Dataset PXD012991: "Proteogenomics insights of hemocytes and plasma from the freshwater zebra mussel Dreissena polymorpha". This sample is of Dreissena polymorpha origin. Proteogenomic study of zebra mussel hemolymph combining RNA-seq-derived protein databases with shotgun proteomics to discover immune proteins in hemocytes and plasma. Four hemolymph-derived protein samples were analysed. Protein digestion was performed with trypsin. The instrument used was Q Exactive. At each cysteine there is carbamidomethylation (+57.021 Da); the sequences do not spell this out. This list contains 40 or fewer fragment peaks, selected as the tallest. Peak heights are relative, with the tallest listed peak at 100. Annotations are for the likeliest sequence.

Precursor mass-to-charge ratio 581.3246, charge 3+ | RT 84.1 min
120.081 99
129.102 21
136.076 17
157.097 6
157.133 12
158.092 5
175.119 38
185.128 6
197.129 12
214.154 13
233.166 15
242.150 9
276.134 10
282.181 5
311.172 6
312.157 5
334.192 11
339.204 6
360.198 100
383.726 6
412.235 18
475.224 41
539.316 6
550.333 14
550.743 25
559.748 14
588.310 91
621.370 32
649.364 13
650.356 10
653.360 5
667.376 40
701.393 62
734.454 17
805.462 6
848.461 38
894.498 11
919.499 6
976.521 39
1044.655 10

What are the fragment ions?
y1 +R = 175.12, y3 +GQ = 360.20, y4 +D = 475.22, y5 +L = 588.31, y6 +L = 701.39, y7 +F = 848.46, y8 +A = 919.50, y9 +G = 976.52, b2 +QI = 242.15, b5 +SPL = 539.32, b7 +AG = 667.38, b10 +VGA = 894.50, y1-NH3 = 158.09, b3-H2O = 311.17, b3-NH3 = 312.16, b7-H2O = 649.36, b7-NH3 = 650.36, b9-H2O = 805.46, a2 = 214.15, internal GV-CO = 129.10, internal GV = 157.10, internal LA-CO = 157.13, internal LA = 185.13, internal GAF = 276.13, internal PLA = 282.18, internal PLAG = 339.20, imm F = 120.08

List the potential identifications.
QISPLAGVGAFLLDGQR
Confidence: 99%
Close rivals: none in contention

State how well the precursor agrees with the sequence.
Compared with the calculated m/z (581.3247), the error amounts to -0.2 ppm.

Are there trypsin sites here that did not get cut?
No missed sites.

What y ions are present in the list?
y1, y3, y4, y5, y6, y7, y8 and y9.